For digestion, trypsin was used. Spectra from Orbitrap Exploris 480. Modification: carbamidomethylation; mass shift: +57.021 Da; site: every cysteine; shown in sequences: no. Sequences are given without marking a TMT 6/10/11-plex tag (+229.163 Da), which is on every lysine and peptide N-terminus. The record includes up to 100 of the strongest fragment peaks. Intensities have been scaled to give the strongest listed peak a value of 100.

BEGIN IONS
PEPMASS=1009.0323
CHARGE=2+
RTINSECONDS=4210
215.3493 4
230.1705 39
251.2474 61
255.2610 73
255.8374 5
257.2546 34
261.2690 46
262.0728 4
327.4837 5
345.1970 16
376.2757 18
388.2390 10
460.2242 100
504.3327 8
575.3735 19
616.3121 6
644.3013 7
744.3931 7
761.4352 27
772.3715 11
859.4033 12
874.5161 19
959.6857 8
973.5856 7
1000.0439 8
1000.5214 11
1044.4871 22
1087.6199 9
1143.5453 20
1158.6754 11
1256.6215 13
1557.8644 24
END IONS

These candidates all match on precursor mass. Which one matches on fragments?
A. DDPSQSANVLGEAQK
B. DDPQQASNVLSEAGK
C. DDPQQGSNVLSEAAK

It is A, DDPSQSANVLGEAQK.

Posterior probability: 0.99
Peak annotations: [(230.1705, "intact tag"), (345.1970, "b1"), (376.2757, "y1"), (460.2242, "b2"), (504.3327, "y2"), (575.3735, "y3"), (616.3121, "a4"), (644.3013, "b4"), (761.4352, "y5"), (772.3715, "b5"), (859.4033, "b6"), (874.5161, "y6"), (973.5856, "y7"), (1000.0439, "parent-H2O^2+"), (1000.5214, "parent-NH3^2+"), (1044.4871, "b8"), (1087.6199, "y8"), (1143.5453, "b9"), (1158.6754, "y9"), (1256.6215, "b10"), (1557.8644, "y13")]